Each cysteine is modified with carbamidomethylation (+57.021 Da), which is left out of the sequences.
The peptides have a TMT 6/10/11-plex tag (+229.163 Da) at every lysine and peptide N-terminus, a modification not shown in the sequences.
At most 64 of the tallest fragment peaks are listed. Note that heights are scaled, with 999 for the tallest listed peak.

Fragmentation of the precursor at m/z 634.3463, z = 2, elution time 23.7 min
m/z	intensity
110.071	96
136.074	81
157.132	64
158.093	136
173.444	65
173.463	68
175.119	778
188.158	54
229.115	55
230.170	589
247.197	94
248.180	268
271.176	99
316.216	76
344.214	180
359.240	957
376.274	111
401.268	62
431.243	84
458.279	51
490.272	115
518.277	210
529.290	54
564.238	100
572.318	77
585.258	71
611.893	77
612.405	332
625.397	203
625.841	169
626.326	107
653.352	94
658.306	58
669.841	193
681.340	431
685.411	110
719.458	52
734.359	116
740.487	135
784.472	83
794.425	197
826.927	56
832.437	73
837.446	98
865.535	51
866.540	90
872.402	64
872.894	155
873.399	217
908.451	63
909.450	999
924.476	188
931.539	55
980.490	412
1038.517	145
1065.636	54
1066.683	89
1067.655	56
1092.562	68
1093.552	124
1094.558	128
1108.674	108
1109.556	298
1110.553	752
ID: NSSYLDALR (prob. 99%)
Elemental formula: C52[13C]4H91N14[15N]O18
Theoretical neutral mass: 1266.6771 Da
Cleavages seen: 8 of 8
Residues the ladder does not order: none
Labelled peaks:
b6+	909.450
y3+	359.240
y1+	175.119
cleaved tag	230.170
b4+	681.340
b7+	980.490
b3+	518.277
b5+	794.425
y8+	924.476
b1+	344.214
y1-NH3+	158.093
y2-NH3+	271.176
y7+	837.446
b2+	431.243
Imm-Y	136.074
a1+	316.216

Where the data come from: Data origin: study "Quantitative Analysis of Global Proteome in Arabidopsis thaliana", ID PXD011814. The biological source of the sample is Arabidopsis thaliana. Sample conditions: material: seedling. Peptides were produced with trypsin as the protease. Acquisition: HCD on Q Exactive.